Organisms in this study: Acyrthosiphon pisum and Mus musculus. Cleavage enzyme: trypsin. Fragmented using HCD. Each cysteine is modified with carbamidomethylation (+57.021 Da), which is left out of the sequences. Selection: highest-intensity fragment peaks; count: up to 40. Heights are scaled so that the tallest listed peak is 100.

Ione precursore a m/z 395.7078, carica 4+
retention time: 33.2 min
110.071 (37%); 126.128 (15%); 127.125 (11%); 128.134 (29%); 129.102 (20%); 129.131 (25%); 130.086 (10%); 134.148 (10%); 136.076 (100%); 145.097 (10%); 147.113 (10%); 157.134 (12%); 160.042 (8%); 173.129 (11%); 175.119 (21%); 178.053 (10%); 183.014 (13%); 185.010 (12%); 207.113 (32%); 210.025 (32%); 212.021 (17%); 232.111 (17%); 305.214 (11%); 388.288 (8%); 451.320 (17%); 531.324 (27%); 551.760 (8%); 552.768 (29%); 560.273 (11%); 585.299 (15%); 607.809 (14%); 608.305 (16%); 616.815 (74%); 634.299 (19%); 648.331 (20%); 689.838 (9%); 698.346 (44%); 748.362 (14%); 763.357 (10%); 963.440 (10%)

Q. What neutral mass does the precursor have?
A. 1578.802 Da, found by subtracting 1.00728 from the m/z and multiplying the difference by 4.

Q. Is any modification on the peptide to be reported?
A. No, nothing to report.

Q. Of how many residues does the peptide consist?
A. 13 amino acid residues.

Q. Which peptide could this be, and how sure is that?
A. IAYLRAEDSEREK (confidence 0.99)

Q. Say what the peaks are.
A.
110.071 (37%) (unassigned); 126.128 (15%) (unassigned); 127.125 (11%) (unassigned); 128.134 (29%) (unassigned); 129.102 (20%) (y_1-H2O); 129.131 (25%) (unassigned); 130.086 (10%) (y_1-NH3); 134.148 (10%) (unassigned); 136.076 (100%) (Imm-Y); 145.097 (10%) (unassigned); 147.113 (10%) (y_1); 157.134 (12%) (a_2); 160.042 (8%) (unassigned); 173.129 (11%) (unassigned); 175.119 (21%) (unassigned); 178.053 (10%) (unassigned); 183.014 (13%) (unassigned); 185.010 (12%) (unassigned); 207.113 (32%) (unassigned); 210.025 (32%) (unassigned); 212.021 (17%) (unassigned); 232.111 (17%) (unassigned); 305.214 (11%) (unassigned); 388.288 (8%) (unassigned); 451.320 (17%) (unassigned); 531.324 (27%) (unassigned); 551.760 (8%) (y_9-NH3(2+)); 552.768 (29%) (unassigned); 560.273 (11%) (y_9(2+)); 585.299 (15%) (unassigned); 607.809 (14%) (y_10-H2O(2+)); 608.305 (16%) (y_10-NH3(2+)); 616.815 (74%) (y_10(2+)); 634.299 (19%) (unassigned); 648.331 (20%) (y_5); 689.838 (9%) (y_11-NH3(2+)); 698.346 (44%) (y_11(2+)); 748.362 (14%) (unassigned); 763.357 (10%) (y_6); 963.440 (10%) (y_8)

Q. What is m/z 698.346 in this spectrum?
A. That's y_11(2+) at m/z 698.346, in other words the last 11 residues (YLRAEDSEREK), charge 2+.